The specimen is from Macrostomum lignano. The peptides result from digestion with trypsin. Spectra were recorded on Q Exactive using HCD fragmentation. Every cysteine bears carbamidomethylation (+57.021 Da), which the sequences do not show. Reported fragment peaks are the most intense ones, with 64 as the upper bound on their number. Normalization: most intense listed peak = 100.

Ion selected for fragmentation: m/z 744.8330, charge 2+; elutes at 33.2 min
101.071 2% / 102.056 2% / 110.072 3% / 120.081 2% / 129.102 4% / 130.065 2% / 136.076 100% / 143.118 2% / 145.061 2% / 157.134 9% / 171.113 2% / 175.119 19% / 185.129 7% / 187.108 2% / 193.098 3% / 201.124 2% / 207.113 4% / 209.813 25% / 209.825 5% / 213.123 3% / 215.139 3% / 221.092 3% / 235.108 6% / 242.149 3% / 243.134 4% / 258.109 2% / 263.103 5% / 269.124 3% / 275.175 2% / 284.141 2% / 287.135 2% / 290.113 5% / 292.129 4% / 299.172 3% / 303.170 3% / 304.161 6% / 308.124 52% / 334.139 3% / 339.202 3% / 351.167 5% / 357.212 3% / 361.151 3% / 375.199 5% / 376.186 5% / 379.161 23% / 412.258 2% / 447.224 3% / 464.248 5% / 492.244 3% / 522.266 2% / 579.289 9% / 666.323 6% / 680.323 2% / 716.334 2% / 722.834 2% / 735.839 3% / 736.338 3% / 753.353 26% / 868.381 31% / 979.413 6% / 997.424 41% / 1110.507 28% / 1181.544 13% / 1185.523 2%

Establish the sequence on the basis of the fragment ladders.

The precursor ion (m/z 744.8330, charge 2+) has a neutral mass of 1487.651 Da.

y ladder, starting at 19.018 for water plus a proton, read from the C-terminus:
y1 175.119: +156.101 = R
y2 304.161: +129.042 = E
y3 375.199: +71.038 = A
y4 522.266: +147.067 = F
y5 579.289: +57.023 = G
y6 666.323: +87.034 = S
y7 753.353: +87.030 = S
y8 868.381: +115.028 = D
y9 997.424: +129.043 = E
y10 1110.507: +113.083 = L/I
y11 1181.544: +71.037 = A
End of the y ladder to MH+: 307.11 = tentatively C(+57.02) + F, order unknown

b series | from N-terminus | start H+ (1.007):
b2 145.061: +144.054 = tentatively G + S, order unknown
b3 308.124: +163.063 = Y
b4 379.161: +71.037 = A
b5 492.244: +113.083 = L/I

From these steps alone: [gap 144.054]YALEDSSGFAER. L is written for L/I.

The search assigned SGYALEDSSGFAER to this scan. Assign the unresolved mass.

SG weighs 144.053, for the gap of 144.054.
The whole peptide comes to 1487.653 Da, against 1487.651 measured.

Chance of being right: 99%
Peak labels: 136.076 [immonium Y] | 308.124 [b3] | 997.424 [y9] | 868.381 [y8] | 1110.507 [y10] | 753.353 [y7] | 379.161 [b4] | 175.119 [y1] | 1181.544 [y11] | 579.289 [y5] | 157.134 [internal AL-CO] | 185.129 [internal AL] | 235.108 [internal YA] | 666.323 [y6] | 979.413 [y9-H2O] | 304.161 [y2] | 464.248 [a5] | 375.199 [y3] | 351.167 [a4] | 290.113 [b3-H2O] | 207.113 [internal YA-CO] | 292.129 [internal GYA] | 243.134 [internal LE] | 361.151 [b4-H2O] | 215.139 [internal LE-CO] | 193.098 [internal GY-CO] | 492.244 [b5] | 221.092 [internal GY] | 287.135 [y2-NH3] | 145.061 [b2] | 120.081 [immonium F] | 102.056 [immonium E] | 522.266 [y4]